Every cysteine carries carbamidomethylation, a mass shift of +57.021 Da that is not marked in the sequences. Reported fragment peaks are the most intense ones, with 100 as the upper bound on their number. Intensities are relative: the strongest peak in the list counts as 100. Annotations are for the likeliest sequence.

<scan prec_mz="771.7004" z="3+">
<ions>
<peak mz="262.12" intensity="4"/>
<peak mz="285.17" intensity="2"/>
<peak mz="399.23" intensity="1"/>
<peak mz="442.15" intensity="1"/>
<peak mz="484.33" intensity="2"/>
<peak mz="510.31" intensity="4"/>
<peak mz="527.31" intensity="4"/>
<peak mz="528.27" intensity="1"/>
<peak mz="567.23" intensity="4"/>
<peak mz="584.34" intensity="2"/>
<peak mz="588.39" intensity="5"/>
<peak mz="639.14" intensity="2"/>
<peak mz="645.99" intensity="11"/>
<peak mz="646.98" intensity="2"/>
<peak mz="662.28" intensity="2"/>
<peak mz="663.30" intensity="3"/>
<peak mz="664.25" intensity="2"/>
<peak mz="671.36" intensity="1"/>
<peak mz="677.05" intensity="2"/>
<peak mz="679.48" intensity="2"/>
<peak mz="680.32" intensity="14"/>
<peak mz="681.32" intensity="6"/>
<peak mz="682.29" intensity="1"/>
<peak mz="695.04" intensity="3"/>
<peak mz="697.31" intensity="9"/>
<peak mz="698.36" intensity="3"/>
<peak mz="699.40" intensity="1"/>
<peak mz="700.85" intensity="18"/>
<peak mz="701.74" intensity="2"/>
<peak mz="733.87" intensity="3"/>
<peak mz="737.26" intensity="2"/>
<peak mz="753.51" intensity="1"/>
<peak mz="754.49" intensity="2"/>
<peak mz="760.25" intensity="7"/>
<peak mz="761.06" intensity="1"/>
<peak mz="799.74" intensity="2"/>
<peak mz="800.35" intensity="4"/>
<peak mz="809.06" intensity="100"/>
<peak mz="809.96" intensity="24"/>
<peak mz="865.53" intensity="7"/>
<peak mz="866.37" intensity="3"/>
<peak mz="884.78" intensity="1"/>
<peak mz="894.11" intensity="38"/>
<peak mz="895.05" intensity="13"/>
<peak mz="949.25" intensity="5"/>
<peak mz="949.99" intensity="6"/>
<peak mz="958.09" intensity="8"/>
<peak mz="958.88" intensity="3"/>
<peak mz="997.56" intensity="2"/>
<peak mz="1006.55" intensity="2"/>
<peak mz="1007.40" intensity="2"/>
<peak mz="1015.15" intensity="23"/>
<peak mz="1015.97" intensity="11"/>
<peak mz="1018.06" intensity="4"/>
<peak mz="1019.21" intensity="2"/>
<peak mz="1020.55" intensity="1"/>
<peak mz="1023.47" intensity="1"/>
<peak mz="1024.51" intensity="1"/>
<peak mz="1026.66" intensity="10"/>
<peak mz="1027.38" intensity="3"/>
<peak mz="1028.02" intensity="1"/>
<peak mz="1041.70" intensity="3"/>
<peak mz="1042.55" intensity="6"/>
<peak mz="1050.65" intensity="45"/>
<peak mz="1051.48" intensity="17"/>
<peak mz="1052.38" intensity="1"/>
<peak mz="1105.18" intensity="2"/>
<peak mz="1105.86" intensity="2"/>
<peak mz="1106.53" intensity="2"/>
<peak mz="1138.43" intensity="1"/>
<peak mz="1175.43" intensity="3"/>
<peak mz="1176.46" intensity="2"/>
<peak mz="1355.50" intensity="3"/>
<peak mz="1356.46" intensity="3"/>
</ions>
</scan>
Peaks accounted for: 262.12 y2, 285.17 b3, 527.31 b5, 528.27 b5+i, 567.23 b6-17, 588.39 y11^2, 645.99 y12^2, 680.32 b7-17, 681.32 b7-17+i, 697.31 b7, 700.85 y20^3 or y13-18^2, 733.87 y21^3, 760.25 y14^2, 809.06 y15^2, 865.53 y16^2, 894.11 y17^2, 958.09 y18^2, 1015.15 y19^2, 1026.66 b20^2, 1050.65 y20^2, 1175.43 y11, 1176.46 y11+i
Top hit: NVANQGLPTQN(deam)GVTHFEAGDSR (0.95)
Mods: deamidation on N11; Monoisotopic mass: 2312.0782 Da; Explained intensity: 65%; Bond coverage: 11 of 21; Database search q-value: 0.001; Source protein: Photosystem I reaction center subunit V, chloroplastic (KP509_06G070700, A0A8T2UH90); Residues: 91-112; Protein's organism: Ceratopteris richardii

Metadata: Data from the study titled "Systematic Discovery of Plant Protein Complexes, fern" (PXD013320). The sample was prepared from Ceratopteris richardii. Experimental condition: run type: fraction series; material: frond extract; extract: native extract, size exclusion chromatography. Cleaved with trypsin. Acquired on Orbitrap Fusion. The fragment scans are low resolution (about ±0.5 m/z).